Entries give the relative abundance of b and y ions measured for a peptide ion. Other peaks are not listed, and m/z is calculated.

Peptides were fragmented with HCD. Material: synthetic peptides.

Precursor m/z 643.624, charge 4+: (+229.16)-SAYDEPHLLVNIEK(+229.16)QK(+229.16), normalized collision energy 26
[376.276,10] <y1>
[431.300,7] <y3^2>
[495.821,10] <y4^2>
[504.334,3] <y2>
[515.246,68] <b7^2>
[552.363,6] <y5^2>
[560.691,19] <y10^3>
[571.788,42] <b8^2>
[593.042,100] <y11^3>
[609.385,37] <y6^2>
[628.330,36] <b9^2>
[636.056,27] <y12^3>
[658.919,55] <y7^2>
[666.330,38] <b4>
[674.398,2] <y13^3>
[677.864,15] <b10^2>
[690.054,3] <b14^3>
[715.461,88] <y8^2>
[734.885,4] <b11^2>
[772.003,55] <y9^2>
[791.427,4] <b12^2>
[795.372,64] <b5>
[840.532,5] <y10^2>
[855.949,4] <b13^2>
[889.059,3] <y11^2>
[892.425,5] <b6>

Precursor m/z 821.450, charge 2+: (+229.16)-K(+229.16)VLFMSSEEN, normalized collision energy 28
[133.061,5] <y1>
[262.103,4] <y2>
[391.146,1] <y3>
[478.178,2] <y4>
[539.348,18] <b5^2>
[565.210,3] <y5>
[582.864,16] <b6^2>
[587.428,5] <b1>
[626.380,12] <b7^2>
[686.497,4] <b2>
[690.902,52] <b8^2>
[696.250,3] <y6>
[755.423,100] <b9^2>
[799.581,8] <b3>
[843.319,2] <y7>
[946.649,6] <b4>
[1077.689,5] <b5>
[1164.722,4] <b6>
[1251.754,2] <b7>
[1380.796,4] <b8>

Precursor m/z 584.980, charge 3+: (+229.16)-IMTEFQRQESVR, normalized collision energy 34
[175.119,100] <y1>
[274.187,6] <y2>
[343.254,29] <b1>
[361.219,45] <y3>
[387.714,4] <y6^2>
[451.744,6] <y7^2>
[474.295,23] <b2>
[490.262,20] <y4>
[525.278,100] <y8^2>
[568.310,22] <b7^2>
[575.342,29] <b3>
[589.799,2] <y9^2>
[618.321,40] <y5>
[632.339,12] <b8^2>
[640.323,12] <y10^2>
[696.861,49] <b9^2>
[704.385,92] <b4>
[705.843,38] <y11^2>
[740.377,70] <b10^2>
[789.911,44] <b11^2>
[851.453,17] <b5>
[979.512,4] <b6>

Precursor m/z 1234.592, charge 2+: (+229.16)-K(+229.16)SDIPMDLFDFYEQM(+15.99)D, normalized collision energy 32
[134.045,2] <y1>
[281.080,19] <y2>
[409.139,12] <y3>
[538.181,3] <y4>
[587.428,12] <b1>
[674.460,3] <b2>
[679.891,19] <b8^2>
[701.245,5] <y5>
[753.426,11] <b9^2>
[789.487,75] <b3>
[810.939,100] <b10^2>
[848.313,3] <y6>
[884.473,39] <b11^2>
[902.571,45] <b4>
[966.005,16] <b12^2>
[999.624,2] <b5>
[1030.526,18] <b13^2>
[1094.555,10] <b14^2>
[1130.664,6] <b6>
[1168.073,2] <b15^2>
[1245.691,22] <b7>
[1358.775,7] <b8>
[1505.844,4] <b9>
[1620.871,7] <b10>
[1767.939,2] <b11>

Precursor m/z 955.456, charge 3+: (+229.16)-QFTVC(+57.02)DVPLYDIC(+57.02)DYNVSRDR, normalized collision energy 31
[175.119,39] <y1>
[290.146,4] <y2>
[358.229,23] <b1>
[373.699,2] <y6^2>
[455.230,100] <y7^2>
[505.297,12] <b2>
[512.744,4] <y8^2>
[592.759,4] <y9^2>
[606.345,13] <b3>
[649.301,85] <y10^2>
[705.413,20] <b4>
[706.815,6] <y11^2>
[788.346,5] <y12^2>
[865.444,8] <b5>
[893.415,23] <y14^2>
[909.454,11] <y7>
[942.949,92] <y15^2>
[980.471,87] <b6>
[1079.539,52] <b7>
[1130.012,9] <y18^2>
[1180.536,13] <y19^2>
[1254.070,26] <y20^2>
[1289.676,8] <b9>
[1297.595,6] <y10>
[1345.625,28] <b20^2>
[1412.622,3] <y11>
[1452.740,3] <b10>
[1567.766,13] <b11>
[1955.908,5] <b14>

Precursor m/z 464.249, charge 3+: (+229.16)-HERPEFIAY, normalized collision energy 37
[182.081,61] <y1>
[253.118,10] <y2>
[326.690,9] <b3^2>
[367.229,4] <b1>
[375.216,3] <b4^2>
[439.738,100] <b5^2>
[496.272,6] <b2>
[513.271,64] <y4>
[569.814,30] <b7^2>
[605.333,7] <b8^2>
[652.373,3] <b3>
[878.468,10] <b5>
[1025.537,16] <b6>
[1138.621,2] <b7>

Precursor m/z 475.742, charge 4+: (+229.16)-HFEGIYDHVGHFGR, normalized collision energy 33
[175.119,7] <y1>
[184.118,10] <b1^2>
[232.140,8] <y2>
[257.652,9] <b2^2>
[258.638,9] <y4^2>
[287.148,7] <y5^2>
[322.174,21] <b3^2>
[336.682,7] <y6^2>
[350.684,32] <b4^2>
[363.174,4] <y9^3>
[367.229,100] <b1>
[379.209,21] <y3>
[400.868,6] <y10^3>
[405.212,29] <y7^2>
[407.226,7] <b5^2>
[410.203,8] <b8^3>
[462.725,13] <y8^2>
[488.758,2] <b6^2>
[514.298,18] <b2>
[516.268,14] <y4>
[544.257,26] <y9^2>
[546.272,20] <b7^2>
[573.289,91] <y5>
[600.799,9] <y10^2>
[614.801,5] <b8^2>
[629.310,24] <y11^2>
[643.340,10] <b3>
[672.358,29] <y6>
[692.846,1] <b10^2>
[693.831,4] <y12^2>
[700.362,27] <b4>
[767.365,1] <y13^2>
[809.417,8] <y7>
[813.446,7] <b5>
[924.443,5] <y8>
[1087.507,3] <y9>
[1091.536,7] <b7>

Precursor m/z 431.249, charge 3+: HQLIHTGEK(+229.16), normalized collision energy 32
[266.125,38] <b2>
[315.180,45] <b5^2>
[365.703,13] <b6^2>
[376.276,71] <y1>
[379.209,39] <b3>
[400.727,24] <y5^2>
[492.293,64] <b4>
[505.318,52] <y2>
[562.340,100] <y3>
[577.840,9] <y8^2>
[629.352,10] <b5>
[663.387,73] <y4>
[800.446,11] <y5>